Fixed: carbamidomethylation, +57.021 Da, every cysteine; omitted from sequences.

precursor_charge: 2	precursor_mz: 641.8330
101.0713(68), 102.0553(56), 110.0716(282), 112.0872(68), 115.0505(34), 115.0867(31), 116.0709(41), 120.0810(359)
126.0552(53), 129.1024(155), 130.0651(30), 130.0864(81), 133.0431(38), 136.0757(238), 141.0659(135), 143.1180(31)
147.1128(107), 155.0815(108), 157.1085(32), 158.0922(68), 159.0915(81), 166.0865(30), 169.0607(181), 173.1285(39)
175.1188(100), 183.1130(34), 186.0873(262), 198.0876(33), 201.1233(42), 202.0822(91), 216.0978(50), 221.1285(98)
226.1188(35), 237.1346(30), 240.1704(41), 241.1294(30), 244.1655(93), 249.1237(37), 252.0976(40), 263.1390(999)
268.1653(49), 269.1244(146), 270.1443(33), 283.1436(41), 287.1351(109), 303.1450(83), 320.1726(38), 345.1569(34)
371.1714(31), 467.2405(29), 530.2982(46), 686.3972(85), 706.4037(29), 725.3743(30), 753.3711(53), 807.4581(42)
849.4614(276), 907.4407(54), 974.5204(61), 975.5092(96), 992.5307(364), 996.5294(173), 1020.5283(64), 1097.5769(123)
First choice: ANTFYRPGLPF
Assignment confidence: 99%
Elemental formula: C62H87N15O15 | Calculated monoisotopic mass: 1281.6506 Da | Precursor mass error: +0.7 ppm | Matched intensity: 65% | Bond coverage: 8 of 10 | Peptide ends: one end was not made by the enzyme
What each peak is: 112.09 imm. R-NH3; 120.08 imm. F; 136.08 imm. Y; 155.08 int. PG; 158.09 a2; 166.09 y1; 169.06 b2-NH3; 186.09 b2; 198.09 int. NT-H2O; 216.10 int. NT; 221.13 int. TF-CO; 249.12 int. TF; 263.14 y2; 268.17 int. PGL; 269.12 b3-H2O; 287.14 b3; 320.17 int. YR; 467.24 int. FYR; 530.30 y5; 686.40 y6; 725.37 a6; 753.37 b6; 849.46 y7; 907.44 b8; 992.53 a9; 996.53 y8; 1020.53 b9; 1097.58 y9

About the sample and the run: The biological material was derived from Rattus norvegicus. Scent marks, urine or clitoral gland extracts diluted in 25 mM ammonium bicarbonate, in-solution trypsin digestion; nanoLC C18 (50 cm) 3-40% acetonitrile gradient, Q Exactive or Q Exactive HF, DDA top-10 HCD, label-free quantification. Recorded for this sample: method: nanoLC-MS/MS, data-dependent acquisition, label-free. The digest was prepared with trypsin.